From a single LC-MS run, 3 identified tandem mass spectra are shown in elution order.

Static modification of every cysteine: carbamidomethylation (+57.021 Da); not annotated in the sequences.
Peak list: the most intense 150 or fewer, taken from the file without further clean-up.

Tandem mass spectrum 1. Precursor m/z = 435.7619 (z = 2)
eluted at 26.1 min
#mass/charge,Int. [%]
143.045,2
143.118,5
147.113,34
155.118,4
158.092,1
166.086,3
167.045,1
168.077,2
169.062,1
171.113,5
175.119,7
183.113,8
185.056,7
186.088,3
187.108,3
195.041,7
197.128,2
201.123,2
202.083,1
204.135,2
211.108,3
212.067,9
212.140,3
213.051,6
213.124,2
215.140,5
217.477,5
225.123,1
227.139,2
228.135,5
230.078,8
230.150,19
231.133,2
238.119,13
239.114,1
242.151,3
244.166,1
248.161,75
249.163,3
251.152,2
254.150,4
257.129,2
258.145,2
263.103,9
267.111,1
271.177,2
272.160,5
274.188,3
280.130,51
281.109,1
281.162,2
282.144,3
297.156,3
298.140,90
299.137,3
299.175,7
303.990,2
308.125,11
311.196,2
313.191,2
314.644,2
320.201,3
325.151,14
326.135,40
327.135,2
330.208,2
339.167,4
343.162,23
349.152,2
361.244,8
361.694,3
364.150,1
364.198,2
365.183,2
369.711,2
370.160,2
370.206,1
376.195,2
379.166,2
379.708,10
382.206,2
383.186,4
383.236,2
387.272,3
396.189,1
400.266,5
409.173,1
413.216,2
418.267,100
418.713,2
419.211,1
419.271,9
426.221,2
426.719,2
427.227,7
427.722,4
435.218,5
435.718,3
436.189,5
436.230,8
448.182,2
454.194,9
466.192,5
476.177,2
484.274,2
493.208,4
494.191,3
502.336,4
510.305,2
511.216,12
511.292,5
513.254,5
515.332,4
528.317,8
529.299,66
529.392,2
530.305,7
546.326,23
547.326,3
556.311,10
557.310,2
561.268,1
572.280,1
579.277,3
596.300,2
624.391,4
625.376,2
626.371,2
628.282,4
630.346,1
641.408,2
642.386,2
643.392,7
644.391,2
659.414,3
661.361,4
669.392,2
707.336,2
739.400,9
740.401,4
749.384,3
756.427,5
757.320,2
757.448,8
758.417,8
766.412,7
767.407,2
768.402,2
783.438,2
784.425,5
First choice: INQQIVR - fairly high, 90%
Molecular formula: C37H67N13O11
Neutral mass: 869.509 Da
Fragment annotation:
y1-NH3+	158.092
y1+	175.119
b2-NH3+	211.108
b2+	228.135
y2+	274.188
b3-NH3+	339.167
y3+	387.272
y4+	515.332
y5+	643.392
y5+ M+1	644.391

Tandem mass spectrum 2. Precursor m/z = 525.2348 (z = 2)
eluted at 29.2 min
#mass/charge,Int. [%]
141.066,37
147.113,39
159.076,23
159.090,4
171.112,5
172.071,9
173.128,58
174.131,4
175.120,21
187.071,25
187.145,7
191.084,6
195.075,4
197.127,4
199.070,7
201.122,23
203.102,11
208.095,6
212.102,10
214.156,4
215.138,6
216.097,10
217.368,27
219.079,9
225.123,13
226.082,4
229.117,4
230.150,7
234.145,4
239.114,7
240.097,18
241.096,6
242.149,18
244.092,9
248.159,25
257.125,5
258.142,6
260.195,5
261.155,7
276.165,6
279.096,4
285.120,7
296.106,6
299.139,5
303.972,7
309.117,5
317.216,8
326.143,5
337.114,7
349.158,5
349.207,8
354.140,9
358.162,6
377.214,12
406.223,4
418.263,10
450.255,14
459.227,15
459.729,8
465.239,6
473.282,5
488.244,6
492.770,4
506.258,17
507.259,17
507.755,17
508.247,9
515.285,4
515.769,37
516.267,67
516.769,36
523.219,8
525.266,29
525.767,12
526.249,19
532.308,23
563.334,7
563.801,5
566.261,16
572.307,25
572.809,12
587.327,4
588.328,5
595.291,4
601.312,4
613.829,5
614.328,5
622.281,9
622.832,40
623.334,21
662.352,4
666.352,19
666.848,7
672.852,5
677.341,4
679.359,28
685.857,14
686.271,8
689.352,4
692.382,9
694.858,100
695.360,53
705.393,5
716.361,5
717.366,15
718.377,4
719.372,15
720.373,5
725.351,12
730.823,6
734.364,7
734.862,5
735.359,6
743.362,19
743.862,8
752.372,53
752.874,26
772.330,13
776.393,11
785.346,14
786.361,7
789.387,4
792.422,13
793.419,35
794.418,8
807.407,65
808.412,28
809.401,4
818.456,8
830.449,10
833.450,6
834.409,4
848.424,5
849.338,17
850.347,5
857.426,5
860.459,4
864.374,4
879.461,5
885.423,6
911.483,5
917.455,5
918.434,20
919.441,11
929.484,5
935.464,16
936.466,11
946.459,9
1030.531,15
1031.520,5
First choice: SLYYDM(ox)NK - fairly high, 90%
Molecular formula: C46H68N10O16S
Neutral mass: 1048.455 Da
Fragment annotation:
y1+	147.113
a2+	173.128
a2+ M+1	174.131
b2+	201.122
y2+	261.155
y4+	523.219
y5-CH4SO+	622.281
y5+	686.271
y6-CH4SO+	785.346
y6+	849.338
y6+ M+1	850.347
Probable second peptide in the scan: QQNFNTGIK [z=2] - b2+ 257.125, y2+ 260.195, y3+ 317.216, y4+ 418.263, y5+ 532.308, y7+ 793.419

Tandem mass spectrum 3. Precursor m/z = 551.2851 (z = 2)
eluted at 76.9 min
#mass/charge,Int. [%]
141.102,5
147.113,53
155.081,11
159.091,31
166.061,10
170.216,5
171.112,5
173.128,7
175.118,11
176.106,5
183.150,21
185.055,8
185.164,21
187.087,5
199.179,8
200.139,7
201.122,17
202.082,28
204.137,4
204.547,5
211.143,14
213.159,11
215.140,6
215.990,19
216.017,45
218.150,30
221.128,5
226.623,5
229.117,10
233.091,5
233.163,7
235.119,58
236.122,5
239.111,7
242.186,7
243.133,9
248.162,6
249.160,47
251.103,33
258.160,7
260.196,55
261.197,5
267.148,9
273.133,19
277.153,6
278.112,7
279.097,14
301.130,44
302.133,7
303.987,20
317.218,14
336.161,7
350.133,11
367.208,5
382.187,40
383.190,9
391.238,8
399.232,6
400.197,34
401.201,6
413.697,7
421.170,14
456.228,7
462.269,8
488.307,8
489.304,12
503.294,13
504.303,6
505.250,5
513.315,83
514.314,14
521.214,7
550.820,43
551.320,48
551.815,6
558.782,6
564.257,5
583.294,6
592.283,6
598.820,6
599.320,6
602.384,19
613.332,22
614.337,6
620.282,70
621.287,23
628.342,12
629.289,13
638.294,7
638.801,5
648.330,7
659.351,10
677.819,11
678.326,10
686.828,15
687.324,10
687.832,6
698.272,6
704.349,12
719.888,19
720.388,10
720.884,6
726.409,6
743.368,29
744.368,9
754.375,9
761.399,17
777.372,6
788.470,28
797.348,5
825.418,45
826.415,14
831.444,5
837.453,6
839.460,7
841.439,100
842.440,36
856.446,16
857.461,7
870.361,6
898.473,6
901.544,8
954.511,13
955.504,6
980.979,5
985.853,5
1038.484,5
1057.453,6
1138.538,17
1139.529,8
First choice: YIATDFMLK - fairly high, 90%
Molecular formula: C52H80N10O14S
Neutral mass: 1100.556 Da
Fragment annotation:
y1+	147.113
y2-H2O+	242.186
a2+	249.160
y2+	260.196
y2+ M+1	261.197
b2+	277.153
y3+	391.238
b5+	564.257
y6+	754.375
y7+	825.418
y7+ M+1	826.415
Probable second peptide in the scan: HYVYGPIPHTFEEEWVAK [z=4] - y2+ 218.150, b2+ 301.130, y3+ 317.218, b3+ 400.197, y4+ 503.294, b5+ 620.282, y9+ 1138.538

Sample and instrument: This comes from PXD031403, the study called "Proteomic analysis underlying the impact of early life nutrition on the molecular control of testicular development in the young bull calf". Sample organism: Bos taurus. The sample: material: testes parenchyma. Digest: trypsin. Precursors were fragmented using HCD; instrument: Q Exactive.